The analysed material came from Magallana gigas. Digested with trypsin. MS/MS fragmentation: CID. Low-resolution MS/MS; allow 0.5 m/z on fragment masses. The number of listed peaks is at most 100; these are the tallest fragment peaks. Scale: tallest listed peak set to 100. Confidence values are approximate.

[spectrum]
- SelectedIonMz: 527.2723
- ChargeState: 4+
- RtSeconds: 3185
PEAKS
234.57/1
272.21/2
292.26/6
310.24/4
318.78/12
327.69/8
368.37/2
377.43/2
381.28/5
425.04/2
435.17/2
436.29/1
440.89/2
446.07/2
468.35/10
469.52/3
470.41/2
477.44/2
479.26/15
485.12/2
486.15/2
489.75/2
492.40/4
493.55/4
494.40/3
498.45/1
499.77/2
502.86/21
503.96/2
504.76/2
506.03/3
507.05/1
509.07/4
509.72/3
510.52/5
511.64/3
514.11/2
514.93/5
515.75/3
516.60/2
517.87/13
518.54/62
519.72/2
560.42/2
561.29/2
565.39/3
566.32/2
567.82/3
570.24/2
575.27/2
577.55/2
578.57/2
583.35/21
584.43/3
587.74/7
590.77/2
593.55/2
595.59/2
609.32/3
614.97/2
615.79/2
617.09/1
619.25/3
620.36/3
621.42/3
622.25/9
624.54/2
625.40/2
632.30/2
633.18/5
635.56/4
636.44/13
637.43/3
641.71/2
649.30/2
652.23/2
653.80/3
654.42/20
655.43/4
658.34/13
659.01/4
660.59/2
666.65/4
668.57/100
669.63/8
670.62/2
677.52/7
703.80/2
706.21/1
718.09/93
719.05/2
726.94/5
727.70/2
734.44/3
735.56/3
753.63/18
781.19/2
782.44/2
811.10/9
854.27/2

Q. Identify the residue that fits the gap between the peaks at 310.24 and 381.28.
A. gap=71.04; residue=alanine (A); residue mass=71.04

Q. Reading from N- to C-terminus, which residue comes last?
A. K, that is, lysine.

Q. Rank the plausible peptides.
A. {"EIYERPPHIFAVADSAYK": 0.99}

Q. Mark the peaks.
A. y2 (310.24), y6^2 (327.69), y3 (381.28), y4 (468.35), y4 isotope (469.52), b8-H2O^2 or b13-H2O^3 (502.86), y5-H2O (565.39), y5 (583.35), y5 isotope (584.43), y16^3 (622.25), y6-H2O (636.44), y6 (654.42), y6 isotope (655.43), b11-H2O^2 (668.57), b12-H2O^2 (718.09), b12^2 (726.94), b13-H2O^2 or y7 (753.63), b14-H2O^2 (811.10)